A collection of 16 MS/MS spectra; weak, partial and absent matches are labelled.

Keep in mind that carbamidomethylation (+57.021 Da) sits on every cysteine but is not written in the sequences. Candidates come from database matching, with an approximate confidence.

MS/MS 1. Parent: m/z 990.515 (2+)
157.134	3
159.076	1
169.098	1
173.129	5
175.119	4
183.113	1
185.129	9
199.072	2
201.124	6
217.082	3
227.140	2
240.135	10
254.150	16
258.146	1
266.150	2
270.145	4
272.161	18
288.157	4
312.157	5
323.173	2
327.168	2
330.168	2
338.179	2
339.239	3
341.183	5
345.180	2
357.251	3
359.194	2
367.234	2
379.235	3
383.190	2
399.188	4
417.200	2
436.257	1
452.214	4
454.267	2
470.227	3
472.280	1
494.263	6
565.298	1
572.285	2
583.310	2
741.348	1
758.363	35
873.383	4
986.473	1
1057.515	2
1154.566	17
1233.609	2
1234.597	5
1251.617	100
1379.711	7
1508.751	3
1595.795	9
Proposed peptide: LASLSEKPPAIDWAYYR
Posterior probability: 99%
Peak identities: a2 157.134, int. AS 159.076, int. PA 169.098, int. SL-CO 173.129, y1 175.119, int. SL-H2O 183.113, b2 185.129, int. SE-H2O 199.072, int. SL 201.124, int. SE 217.082, int. EK-H2O 240.135, b3-H2O 254.150, int. EK 258.146, int. PPA 266.150, int. SLS-H2O 270.145, b3 272.161, int. SLS 288.157, int. LSE-H2O 312.157, int. SEK-H2O 327.168, int. LSE 330.168, y2 338.179, int. SEK 345.180, int. ASLS 359.194, b4-H2O 367.234, int. PPAI 379.235, int. SLSE 417.200, b5-H2O 454.267, b5 472.280, int. PPAID 494.263, y4 572.285, b6-H2O 583.310, y5 758.363, y6 873.383, y7 986.473, y8 1057.515, y9 1154.566, y10-H2O 1233.609, y10-NH3 1234.597, y10 1251.617, y11 1379.711, y12 1508.751, y13 1595.795

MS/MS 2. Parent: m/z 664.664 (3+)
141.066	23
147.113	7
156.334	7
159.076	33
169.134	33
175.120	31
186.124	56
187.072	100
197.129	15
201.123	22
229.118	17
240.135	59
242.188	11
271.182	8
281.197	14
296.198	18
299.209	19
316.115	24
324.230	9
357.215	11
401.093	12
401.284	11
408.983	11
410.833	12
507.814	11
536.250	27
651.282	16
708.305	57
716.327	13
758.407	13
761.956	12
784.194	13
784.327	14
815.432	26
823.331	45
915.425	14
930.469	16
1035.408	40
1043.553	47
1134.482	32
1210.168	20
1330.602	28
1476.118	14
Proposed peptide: IKVEKPVVEM[Oxidation]DGDEMTR
Posterior probability: 90%
Peak identities: y1 175.120, b2 242.188, b3-NH3 324.230, y4 536.250, y5 651.282, y6 708.305, y7 823.331, y9-CH4SO 1035.408, y10-CH4SO 1134.482, y12-CH4SO 1330.602

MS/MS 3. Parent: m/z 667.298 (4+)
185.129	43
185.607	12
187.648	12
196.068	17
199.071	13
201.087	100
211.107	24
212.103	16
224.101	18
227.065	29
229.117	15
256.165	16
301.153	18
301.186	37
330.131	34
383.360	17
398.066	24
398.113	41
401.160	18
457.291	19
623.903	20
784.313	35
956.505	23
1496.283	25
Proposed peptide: ALAEEVEVQDGPNDDGEM[Oxidation]FM[Oxidation]RPGK
Posterior probability: 60%
Peak identities: b2 185.129, b3 256.165, y3 301.186, y4 457.291

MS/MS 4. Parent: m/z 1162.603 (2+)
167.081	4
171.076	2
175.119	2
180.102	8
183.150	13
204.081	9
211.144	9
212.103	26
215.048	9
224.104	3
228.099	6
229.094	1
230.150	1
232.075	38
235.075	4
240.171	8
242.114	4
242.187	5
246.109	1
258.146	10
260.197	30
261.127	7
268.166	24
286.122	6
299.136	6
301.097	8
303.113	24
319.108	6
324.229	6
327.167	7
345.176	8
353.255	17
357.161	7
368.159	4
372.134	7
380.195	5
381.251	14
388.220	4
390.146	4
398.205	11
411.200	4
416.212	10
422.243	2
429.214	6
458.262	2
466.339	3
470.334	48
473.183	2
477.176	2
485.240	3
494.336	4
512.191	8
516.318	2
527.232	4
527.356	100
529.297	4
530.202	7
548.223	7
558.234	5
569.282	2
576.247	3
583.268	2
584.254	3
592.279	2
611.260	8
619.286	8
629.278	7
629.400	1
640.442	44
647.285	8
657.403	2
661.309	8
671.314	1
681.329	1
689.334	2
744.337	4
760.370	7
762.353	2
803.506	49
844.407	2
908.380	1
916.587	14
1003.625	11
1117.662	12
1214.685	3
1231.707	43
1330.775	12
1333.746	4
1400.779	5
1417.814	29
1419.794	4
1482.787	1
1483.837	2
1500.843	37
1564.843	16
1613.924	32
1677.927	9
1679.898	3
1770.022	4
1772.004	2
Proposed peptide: ACASTGVIM[Oxidation]SVNNSLYLGPILK
Posterior probability: 99%
Peak identities: int. PI-CO 183.150, a2 204.081, int. PI 211.144, int. STG-H2O 228.099, int. NN 229.094, b2 232.075, int. M[Oxidation]S 235.075, y2-H2O 242.187, int. STG 246.109, int. TGV 258.146, y2 260.197, int. IM[Oxidation] 261.127, int. LGP 268.166, int. CAS-H2O 301.097, b3 303.113, int. CAS 319.108, int. PIL 324.229, int. STGV 345.176, b4-H2O 372.134, int. LGPI 381.251, b4 390.146, y4 470.334, b5-H2O 473.183, y5 527.356, b6-H2O 530.202, a7 619.286, b7-H2O 629.278, y6 640.442, b7 647.285, b8 760.370, y7 803.506, y8 916.587, y9 1003.625, y10 1117.662, y11-NH3 1214.685, y11 1231.707, y12 1330.775, y13-NH3 1400.779, y13 1417.814, y14-CH4SO 1500.843, y14 1564.843, y15-CH4SO 1613.924, y15 1677.927, y17-CH4SO 1770.022

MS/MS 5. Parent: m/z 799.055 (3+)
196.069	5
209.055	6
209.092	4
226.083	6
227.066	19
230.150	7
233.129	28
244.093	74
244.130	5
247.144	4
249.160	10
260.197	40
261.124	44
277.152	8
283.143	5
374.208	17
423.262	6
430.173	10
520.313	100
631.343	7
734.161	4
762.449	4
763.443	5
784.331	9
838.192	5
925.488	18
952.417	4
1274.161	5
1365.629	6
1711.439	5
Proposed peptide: DQWTKYEEDKFYLEPYLK
Posterior probability: 90%
Peak identities: b2-H2O 226.083, b2-NH3 227.066, int. TK 230.150, int. PY-CO 233.129, b2 244.093, int. DK 244.130, y2 260.197, int. PY 261.124, int. PYL 374.208, y3 423.262, b3 430.173, y4 520.313, y5-H2O 631.343, y6 762.449

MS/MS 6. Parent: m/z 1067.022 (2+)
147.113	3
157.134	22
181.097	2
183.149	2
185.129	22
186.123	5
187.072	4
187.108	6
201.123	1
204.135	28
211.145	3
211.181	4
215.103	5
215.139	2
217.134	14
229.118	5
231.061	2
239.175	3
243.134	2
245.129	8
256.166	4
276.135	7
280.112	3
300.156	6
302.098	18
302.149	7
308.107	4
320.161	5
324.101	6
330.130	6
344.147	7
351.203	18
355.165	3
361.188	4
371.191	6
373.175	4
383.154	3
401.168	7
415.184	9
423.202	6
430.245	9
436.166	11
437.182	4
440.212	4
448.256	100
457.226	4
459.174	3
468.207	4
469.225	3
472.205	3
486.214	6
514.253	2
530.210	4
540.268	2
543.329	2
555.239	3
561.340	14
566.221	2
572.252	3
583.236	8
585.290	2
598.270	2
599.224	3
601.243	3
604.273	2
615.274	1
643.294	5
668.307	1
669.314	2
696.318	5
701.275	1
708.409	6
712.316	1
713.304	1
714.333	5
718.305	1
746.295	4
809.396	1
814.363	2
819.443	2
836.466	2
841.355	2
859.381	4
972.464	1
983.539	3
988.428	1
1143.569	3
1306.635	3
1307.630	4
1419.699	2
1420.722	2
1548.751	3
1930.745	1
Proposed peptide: ALADDVELYCFQFLPFGK
Posterior probability: 99%
Peak identities: y1 147.113, a2 157.134, int. LP-CO 183.149, b2 185.129, y2-H2O 186.123, int. AD 187.072, y2-NH3 187.108, int. VE-CO 201.123, y2 204.135, int. LP 211.145, int. DV 215.103, int. EL-CO 215.139, int. PF-CO 217.134, int. VE 229.118, int. DD 231.061, int. EL 243.134, int. PF 245.129, b3 256.166, int. FQ 276.135, int. CF-CO 280.112, int. LAD 300.156, int. ADD 302.098, int. PFG 302.149, int. CF 308.107, int. YC 324.101, int. DDV 330.130, int. DVE 344.147, y3 351.203, b4 371.191, int. ADDV 401.168, int. LADD 415.184, int. FQF 423.202, y4-H2O 430.245, int. CFQ 436.166, y4 448.256, int. DDVE 459.174, b5-H2O 468.207, y5 561.340, int. CFQF 583.236, b6 585.290, b7-H2O 696.318, y6 708.409, b7 714.333, y7-NH3 819.443, y7 836.466, b9-H2O 972.464, y8 983.539, y9 1143.569, y10 1306.635, y10 isotope 1307.630, y12 1548.751

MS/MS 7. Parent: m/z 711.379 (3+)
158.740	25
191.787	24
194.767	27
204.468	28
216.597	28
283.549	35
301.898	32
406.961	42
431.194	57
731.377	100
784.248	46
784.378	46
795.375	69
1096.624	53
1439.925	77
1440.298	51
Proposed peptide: KGPNIVGPYGILQPFADAM[Oxidation]K
Posterior probability: 60%
Peak identities: y7-CH4SO 731.377, y7 795.375, b11 1096.624

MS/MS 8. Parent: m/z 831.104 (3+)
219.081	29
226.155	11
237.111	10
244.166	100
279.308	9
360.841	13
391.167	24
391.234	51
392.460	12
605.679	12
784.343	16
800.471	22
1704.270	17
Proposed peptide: ATM[Oxidation]ALTLGGTAYAIYLLAM[Oxidation]AAFPK
Posterior probability: 60%
Peak identities: int. M[Oxidation]A 219.081, y2-H2O 226.155, y2 244.166, b4 391.167, y3 391.234, y8-CH4SO 800.471

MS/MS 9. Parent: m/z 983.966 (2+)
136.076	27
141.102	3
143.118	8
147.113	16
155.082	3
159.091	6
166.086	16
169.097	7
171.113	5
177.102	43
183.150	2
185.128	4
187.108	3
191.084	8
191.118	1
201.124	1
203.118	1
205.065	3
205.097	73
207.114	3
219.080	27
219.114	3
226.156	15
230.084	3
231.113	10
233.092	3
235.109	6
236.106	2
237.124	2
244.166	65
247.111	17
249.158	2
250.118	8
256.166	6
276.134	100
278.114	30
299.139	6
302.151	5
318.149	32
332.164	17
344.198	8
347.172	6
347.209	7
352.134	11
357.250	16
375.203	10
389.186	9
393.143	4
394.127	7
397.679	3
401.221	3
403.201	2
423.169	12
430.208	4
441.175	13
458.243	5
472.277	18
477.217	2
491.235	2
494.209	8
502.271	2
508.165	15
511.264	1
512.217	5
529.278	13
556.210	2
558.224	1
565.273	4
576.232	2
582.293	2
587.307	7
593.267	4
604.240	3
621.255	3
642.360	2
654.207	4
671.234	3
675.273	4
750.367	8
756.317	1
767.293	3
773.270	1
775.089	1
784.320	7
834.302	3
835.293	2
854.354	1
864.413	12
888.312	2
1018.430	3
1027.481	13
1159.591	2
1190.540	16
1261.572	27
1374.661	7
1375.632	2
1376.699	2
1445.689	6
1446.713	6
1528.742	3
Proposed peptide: GFAVM[Oxidation]ALAYYNYDDLPK
Posterior probability: 99%
Peak identities: Y immonium 136.076, int. AV-CO 143.118, y1 147.113, int. AV 171.113, a2 177.102, int. AL 185.128, int. M[Oxidation]A-CO 191.084, int. FA-CO 191.118, b2 205.097, int. AY-CO 207.114, int. M[Oxidation]A 219.080, int. FA 219.114, y2-H2O 226.156, int. AY 235.109, y2 244.166, int. VM[Oxidation] 247.111, int. YN-CO 250.118, int. ALA 256.166, b3 276.134, int. YN 278.114, int. AVM[Oxidation] 318.149, int. M[Oxidation]AL 332.164, a4 347.209, y3 357.250, b4 375.203, int. AVM[Oxidation]A 389.186, int. NYD 393.143, int. YDD 394.127, int. M[Oxidation]ALA 403.201, int. YYN 441.175, b5-CH4SO 458.243, y4 472.277, int. NYDD 508.165, int. AYYN 512.217, b6-CH4SO 529.278, y5 587.307, int. YYNY 604.240, b7-CH4SO 642.360, y6 750.367, y7 864.413, y8 1027.481, y9 1190.540, y10 1261.572, y11 1374.661, y12 1445.689, y13-CH4SO 1528.742

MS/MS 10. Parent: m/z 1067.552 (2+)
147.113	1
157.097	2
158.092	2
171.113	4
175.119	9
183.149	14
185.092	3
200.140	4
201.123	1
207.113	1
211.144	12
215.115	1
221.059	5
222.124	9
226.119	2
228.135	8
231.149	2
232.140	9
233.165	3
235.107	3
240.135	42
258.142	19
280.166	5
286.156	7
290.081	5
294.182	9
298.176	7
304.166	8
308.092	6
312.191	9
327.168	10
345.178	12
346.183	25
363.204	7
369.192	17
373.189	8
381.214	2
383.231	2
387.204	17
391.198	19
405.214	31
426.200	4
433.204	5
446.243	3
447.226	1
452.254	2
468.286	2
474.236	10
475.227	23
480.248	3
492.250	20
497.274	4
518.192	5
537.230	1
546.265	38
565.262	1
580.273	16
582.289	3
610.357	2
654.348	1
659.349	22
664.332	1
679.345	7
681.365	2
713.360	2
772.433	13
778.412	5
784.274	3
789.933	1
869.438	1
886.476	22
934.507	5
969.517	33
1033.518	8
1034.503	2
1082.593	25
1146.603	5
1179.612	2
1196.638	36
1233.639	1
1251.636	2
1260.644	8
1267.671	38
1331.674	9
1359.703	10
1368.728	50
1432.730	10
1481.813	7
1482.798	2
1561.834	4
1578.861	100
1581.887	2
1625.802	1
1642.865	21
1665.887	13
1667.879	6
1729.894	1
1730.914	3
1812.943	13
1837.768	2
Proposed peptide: EKFSPLTANLM[Oxidation]NLLAENGR
Posterior probability: 99%
Peak identities: y1-NH3 158.092, y1 175.119, y2-NH3 215.115, y2 232.140, b2-H2O 240.135, b2 258.142, int. SPL-H2O 280.166, int. PLT-H2O 294.182, int. SPL 298.176, int. PLT 312.191, y3 346.183, int. KFS 363.204, int. PLTA 383.231, b3-H2O 387.204, b3 405.214, b4-H2O 474.236, y4 475.227, b4 492.250, int. PLTAN 497.274, y5 546.265, int. PLTANL 610.357, y6 659.349, y7 772.433, y8 886.476, y9-CH4SO 969.517, y9 1033.518, y10-CH4SO 1082.593, y10 1146.603, y11-CH4SO 1196.638, y11 1260.644, y12-CH4SO 1267.671, y12 1331.674, y13-CH4SO 1368.728, y13 1432.730, y14-CH4SO 1481.813, y15-CH4SO 1578.861, y15 1642.865, y16-CH4SO 1665.887, y16 1729.894

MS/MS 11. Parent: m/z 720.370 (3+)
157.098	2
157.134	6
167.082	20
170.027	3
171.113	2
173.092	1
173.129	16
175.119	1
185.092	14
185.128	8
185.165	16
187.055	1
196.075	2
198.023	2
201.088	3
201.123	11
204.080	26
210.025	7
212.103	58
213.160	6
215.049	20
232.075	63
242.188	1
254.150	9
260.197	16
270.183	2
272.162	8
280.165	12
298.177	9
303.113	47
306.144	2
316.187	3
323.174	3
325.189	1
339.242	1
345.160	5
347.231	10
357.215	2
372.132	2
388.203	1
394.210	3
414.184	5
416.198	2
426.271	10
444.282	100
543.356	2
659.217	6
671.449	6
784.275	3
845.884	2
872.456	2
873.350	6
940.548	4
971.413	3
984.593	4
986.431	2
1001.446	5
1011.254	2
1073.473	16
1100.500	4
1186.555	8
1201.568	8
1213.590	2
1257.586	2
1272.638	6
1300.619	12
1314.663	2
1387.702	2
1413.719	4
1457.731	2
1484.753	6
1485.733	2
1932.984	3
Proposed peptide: ACALSIAESCRPGDKVPSIK
Posterior probability: 90%
Peak identities: int. PS-CO 157.098, int. AL-CO 157.134, int. PS-H2O 167.082, int. AE-CO 173.092, int. LS-CO 173.129, int. PS 185.092, int. AL 185.128, int. AE 201.088, int. LS 201.123, a2 204.080, b2 232.075, y2-H2O 242.188, int. ALS-H2O 254.150, y2 260.197, int. ALS 272.162, int. PSI-H2O 280.165, int. PSI 298.177, b3 303.113, int. CAL 345.160, y3 347.231, a4 388.203, b4 416.198, y4-H2O 426.271, y4 444.282, y5 543.356, y6 671.449, y16^2 872.456, y9 940.548

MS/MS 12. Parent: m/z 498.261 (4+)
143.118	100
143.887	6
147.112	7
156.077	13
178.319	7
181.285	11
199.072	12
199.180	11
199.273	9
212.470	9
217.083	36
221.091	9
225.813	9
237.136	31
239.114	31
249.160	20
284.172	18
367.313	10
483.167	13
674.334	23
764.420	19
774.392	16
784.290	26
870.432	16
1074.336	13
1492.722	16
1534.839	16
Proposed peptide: GLVHTQAGYLLYAAM[Oxidation]THK
Posterior probability: 60%
Peak identities: a2 143.118, y1 147.112, y2 284.172, y6 674.334, b8 764.420

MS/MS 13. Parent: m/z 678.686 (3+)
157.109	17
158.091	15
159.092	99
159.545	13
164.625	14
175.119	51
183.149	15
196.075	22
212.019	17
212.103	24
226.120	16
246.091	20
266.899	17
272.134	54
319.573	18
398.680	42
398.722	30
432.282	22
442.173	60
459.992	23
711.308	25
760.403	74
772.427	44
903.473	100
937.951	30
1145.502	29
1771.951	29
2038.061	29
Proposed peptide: RDFKVDQEIMNIIQER
Posterior probability: 90%
Peak identities: y1-H2O 157.109, y1-NH3 158.091, y1 175.119, b2 272.134, y6 772.427, y7 903.473

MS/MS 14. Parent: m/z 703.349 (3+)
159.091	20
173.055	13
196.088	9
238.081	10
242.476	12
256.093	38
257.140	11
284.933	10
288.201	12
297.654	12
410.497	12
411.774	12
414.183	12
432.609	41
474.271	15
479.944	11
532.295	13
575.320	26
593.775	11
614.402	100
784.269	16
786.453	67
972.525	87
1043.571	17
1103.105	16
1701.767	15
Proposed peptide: DGTAAVHFEHAWGDGVAVLR
Posterior probability: 90%
Peak identities: W immonium 159.091, b2 173.055, b3-H2O 256.093, y2 288.201, y6 614.402, y8 786.453, y9 972.525, y10 1043.571

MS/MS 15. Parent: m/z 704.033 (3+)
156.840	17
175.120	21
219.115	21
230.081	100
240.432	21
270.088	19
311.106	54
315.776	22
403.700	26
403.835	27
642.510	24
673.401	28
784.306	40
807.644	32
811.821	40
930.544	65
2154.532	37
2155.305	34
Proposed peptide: YM[Oxidation]SVIAELEQSGLGAELKR
Posterior probability: 60%
Peak identities: y1 175.120, b2 311.106, y6 673.401, y9 930.544

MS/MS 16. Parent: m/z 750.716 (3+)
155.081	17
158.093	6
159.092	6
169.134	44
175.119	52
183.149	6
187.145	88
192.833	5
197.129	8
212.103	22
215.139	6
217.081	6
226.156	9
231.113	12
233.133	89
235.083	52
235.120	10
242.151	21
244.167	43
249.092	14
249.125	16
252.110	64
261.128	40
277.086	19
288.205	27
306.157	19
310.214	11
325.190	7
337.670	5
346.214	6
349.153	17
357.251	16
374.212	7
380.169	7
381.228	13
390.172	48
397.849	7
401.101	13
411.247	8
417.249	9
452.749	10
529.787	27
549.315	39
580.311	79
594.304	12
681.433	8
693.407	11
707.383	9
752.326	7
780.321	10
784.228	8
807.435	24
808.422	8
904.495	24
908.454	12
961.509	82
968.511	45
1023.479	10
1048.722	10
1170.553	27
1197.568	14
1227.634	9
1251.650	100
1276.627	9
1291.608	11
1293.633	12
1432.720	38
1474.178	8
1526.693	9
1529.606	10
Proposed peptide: M[Oxidation]LINQHTLIFDGSTNPAHPK
Posterior probability: 90%
Peak identities: b2-CH4SO 197.129, y2-H2O 226.156, a2 233.133, y2 244.167, b2 261.128, b3-CH4SO 310.214, a3 346.214, b3 374.212, y3 381.228, y5 549.315, y9 908.454, y10 1023.479, y11 1170.553

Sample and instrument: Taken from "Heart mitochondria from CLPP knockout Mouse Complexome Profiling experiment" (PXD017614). The sample was prepared from Mus musculus. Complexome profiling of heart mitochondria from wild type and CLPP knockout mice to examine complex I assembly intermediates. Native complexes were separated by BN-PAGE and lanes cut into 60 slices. Protein digestion was performed with trypsin. Run on Q Exactive. Fragment m/z values are singly charged equivalents where a charge could be assigned, and as recorded otherwise.